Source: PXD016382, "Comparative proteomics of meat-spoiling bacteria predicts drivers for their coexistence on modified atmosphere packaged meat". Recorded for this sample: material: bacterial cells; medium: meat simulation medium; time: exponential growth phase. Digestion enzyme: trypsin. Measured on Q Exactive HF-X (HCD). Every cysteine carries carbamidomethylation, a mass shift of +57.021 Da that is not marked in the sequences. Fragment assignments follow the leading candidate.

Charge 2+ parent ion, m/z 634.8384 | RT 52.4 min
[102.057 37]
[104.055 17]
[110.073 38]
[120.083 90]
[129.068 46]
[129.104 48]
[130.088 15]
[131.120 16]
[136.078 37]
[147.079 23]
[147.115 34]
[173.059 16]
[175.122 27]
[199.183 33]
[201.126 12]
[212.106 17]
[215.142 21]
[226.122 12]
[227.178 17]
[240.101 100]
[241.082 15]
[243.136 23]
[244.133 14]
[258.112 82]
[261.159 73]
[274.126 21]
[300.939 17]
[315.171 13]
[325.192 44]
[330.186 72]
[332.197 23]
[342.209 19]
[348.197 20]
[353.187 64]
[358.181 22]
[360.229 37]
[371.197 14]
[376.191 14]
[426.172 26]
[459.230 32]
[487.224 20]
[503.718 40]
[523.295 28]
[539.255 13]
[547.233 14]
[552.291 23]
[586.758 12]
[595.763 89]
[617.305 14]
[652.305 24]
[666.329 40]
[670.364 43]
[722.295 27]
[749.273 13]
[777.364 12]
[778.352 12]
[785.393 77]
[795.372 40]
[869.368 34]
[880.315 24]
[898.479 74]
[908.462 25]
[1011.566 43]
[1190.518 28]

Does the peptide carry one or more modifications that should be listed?
Negative.

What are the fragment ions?
102.06: a1+, 120.08: immonium F, 129.10: y1-H2O+, 130.09: y1-NH3+, 136.08: immonium Y, 147.12: y1+, 199.18: IL-CO internal, 227.18: IL internal, 240.10: b2-H2O+, 241.08: b2-NH3+, 244.13: y2-NH3+, 258.11: b2+, 261.16: y2+, 342.21: ILD internal, 353.19: b3-H2O+, 360.23: y3+, 371.20: b3+, 376.19: LDF internal, 426.17: DFY internal, 523.30: y4+, 539.26: LDFY internal, 670.36: y5+, 785.39: y6+, 898.48: y7+, 1011.57: y8+

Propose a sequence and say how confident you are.
EQILDFYVNK (prob. 99%)

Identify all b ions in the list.
b2 and b3.

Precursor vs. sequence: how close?
Theory gives m/z 634.8297; the error is then +13.7 ppm.

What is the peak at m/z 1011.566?
m/z 1011.566 is identified as y8+, representing the last 8 residues (ILDFYVNK), charge 1+.